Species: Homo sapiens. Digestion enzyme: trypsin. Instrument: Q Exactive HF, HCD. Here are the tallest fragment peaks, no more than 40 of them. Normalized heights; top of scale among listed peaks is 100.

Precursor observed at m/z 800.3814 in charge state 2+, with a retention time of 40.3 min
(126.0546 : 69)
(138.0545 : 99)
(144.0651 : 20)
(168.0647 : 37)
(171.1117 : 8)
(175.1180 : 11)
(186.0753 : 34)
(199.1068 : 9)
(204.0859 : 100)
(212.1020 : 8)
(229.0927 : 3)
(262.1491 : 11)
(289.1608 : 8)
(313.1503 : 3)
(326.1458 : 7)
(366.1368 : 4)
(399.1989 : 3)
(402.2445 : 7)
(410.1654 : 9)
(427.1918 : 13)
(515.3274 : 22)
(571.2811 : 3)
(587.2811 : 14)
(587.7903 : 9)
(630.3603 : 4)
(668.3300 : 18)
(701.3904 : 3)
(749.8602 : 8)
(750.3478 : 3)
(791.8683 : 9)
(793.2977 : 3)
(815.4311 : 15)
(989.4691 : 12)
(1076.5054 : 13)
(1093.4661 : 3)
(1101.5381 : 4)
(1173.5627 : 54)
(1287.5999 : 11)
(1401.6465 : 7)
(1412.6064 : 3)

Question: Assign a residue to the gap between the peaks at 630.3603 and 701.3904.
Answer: Gap of 71.0301 observed, consistent with residue mass 71.0371 for alanine (A).

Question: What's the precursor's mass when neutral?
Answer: Result 1598.748 Da; calc: (m/z − 1.00728) × 2.

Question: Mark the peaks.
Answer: [(175.12, "y1"), (289.16, "y2"), (402.24, "y3"), (515.33, "y4"), (630.36, "y5"), (701.39, "y6"), (815.43, "y7"), (989.47, "y8"), (1076.51, "y9"), (1173.56, "y10"), (587.28, "y10^2+"), (1287.60, "y11"), (1401.65, "y12"), (749.86, "y13^2+"), (199.11, "b2"), (313.15, "b3"), (427.19, "b4"), (410.17, "b4-NH3"), (171.11, "a2"), (399.20, "a4"), (791.87, "precursor-NH3^2+"), (326.15, "int. PNN")]

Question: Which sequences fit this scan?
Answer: TPNNPSC[+71.0371]NADLINR [fairly high, 90%]

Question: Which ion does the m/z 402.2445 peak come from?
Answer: m/z 402.2445 is identified as y3, representing the last 3 residues (INR), charge 1+.

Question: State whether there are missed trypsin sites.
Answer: Zero.

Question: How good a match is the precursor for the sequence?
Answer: m/z (calc) = 800.3808; error = +0.7 ppm.